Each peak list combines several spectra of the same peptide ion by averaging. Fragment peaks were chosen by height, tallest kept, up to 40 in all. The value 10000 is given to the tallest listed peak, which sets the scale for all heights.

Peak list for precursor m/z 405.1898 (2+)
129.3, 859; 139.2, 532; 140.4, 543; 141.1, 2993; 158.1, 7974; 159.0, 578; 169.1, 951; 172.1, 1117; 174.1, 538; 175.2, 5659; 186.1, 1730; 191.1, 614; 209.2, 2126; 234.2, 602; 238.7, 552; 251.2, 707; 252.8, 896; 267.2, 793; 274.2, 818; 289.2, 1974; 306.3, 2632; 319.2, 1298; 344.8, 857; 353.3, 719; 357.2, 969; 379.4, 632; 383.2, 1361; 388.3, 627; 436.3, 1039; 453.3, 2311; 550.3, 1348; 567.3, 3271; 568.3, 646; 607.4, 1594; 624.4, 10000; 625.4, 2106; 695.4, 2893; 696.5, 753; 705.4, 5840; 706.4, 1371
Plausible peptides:
1) NAGNFMR (confidence 99%)
Modifications: none
Monoisotopic mass: 808.3650 Da
Intensity explained: 64%
Order not shown by the fragments: none
Peak labels:
158.1  a2
169.1  b2-NH3
175.2  y1
186.1  b2
289.2  y2-NH3
306.3  y2
357.2  b4
436.3  y3-NH3
453.3  y3
550.3  y4-NH3
567.3  y4
568.3  y4 M+1
607.4  y5-NH3 or a6
624.4  y5
625.4  y5 M+1
695.4  y6
696.5  y6 M+1

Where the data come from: Origin (species): Zea mays. Note that fragmentation was by HCD. Expect fragment mass errors of up to 0.5 m/z.